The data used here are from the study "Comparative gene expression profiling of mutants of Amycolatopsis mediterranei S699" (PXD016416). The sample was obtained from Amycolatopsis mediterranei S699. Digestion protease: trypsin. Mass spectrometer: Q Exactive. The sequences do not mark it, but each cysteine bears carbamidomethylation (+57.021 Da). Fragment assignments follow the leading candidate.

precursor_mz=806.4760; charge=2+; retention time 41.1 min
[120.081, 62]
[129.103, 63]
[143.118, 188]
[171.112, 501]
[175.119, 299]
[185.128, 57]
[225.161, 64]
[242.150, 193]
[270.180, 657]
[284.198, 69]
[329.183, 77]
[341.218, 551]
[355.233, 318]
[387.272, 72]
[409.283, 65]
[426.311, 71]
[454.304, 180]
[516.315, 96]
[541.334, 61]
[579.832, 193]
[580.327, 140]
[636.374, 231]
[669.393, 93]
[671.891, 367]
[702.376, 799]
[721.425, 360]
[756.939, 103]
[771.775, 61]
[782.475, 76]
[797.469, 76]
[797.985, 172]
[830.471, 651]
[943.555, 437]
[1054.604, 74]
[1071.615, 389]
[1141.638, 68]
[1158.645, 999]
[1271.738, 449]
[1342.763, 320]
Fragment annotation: y10 1158.645; y6 702.376; b3 270.180; y7 830.471; b4 341.218; b2 171.112; y11 1271.738; y8 943.555; y9 1071.615; y12(2+) 671.891; y13(2+) 721.425; y12 1342.763; internal AVAL 355.233; y1 175.119; y11(2+) 636.374; internal QL 242.150; y10(2+) 579.832; a2 143.118; b5 454.304; y14(2+) 756.939; y4 516.315; b7 669.393; internal LSQ 329.183; b8 782.475; precursor-H2O(2+) 797.469; y9-NH3 1054.604; y3 387.272; a5 426.311; internal VAL 284.198; y10-NH3 1141.638; b6 541.334; internal AL 185.128
Hits:
1. VAVALSQLKGEEVLR (prob. 0.99)
PTMs: none
Precursor mass error: +1.2 ppm
Share of listed intensity explained: 94%
Backbone bonds with an ion: 12 of 14
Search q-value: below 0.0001
Protein: DsbA oxidoreductase (RAM_34970, A0A9R0P391)
Species: Amycolatopsis mediterranei